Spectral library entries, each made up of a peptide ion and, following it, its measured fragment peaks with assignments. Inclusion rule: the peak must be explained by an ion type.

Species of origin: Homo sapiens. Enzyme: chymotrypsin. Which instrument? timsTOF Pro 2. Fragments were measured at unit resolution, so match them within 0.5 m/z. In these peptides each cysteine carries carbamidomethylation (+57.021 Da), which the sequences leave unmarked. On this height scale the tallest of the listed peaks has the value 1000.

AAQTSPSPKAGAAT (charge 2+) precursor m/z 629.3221
{243.2, 31}(a3) {271.2, 91}(b3)
{372.2, 141}(b4) {441.2, 356}(b5-H2O)
{459.3, 167}(b5) {538.3, 51}(b6-H2O)
{549.3, 150}(y12-H2O²⁺) {593.8, 30}(y13²⁺)
{615.4, 209}(y7) {616.4, 27}(y7 13C)
{620.3, 191}(prec-H2O²⁺) {702.4, 63}(y8)
{781.4, 168}(y9-H2O) {799.4, 1000}(y9)
{800.4, 508}(y9 13C) {886.5, 356}(y10)
{887.5, 205}(y10 13C) {987.5, 207}(y11)
{988.5, 161}(y11 13C) {996.5, 37}(b11)
{1098.5, 30}(y12-NH3)
Conf.: 99%

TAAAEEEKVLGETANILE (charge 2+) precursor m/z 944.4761
{315.2, 140}(b4) {374.3, 164}(y3)
{488.3, 349}(y4) {614.8, 105}(b12²⁺)
{658.4, 96}(y12²⁺) {660.4, 430}(y6)
{757.9, 406}(b15²⁺) {813.5, 128}(b8-NH3)
{814.4, 1000}(b16²⁺) {846.4, 579}(y8)
{847.4, 112}(y8 13C) {929.5, 270}(b9)
{936.0, 407}(prec-H2O²⁺) {1042.5, 481}(b10)
{1043.5, 356}(b10 13C) {1228.6, 131}(b12)
{1400.6, 93}(b14)
Conf.: 99%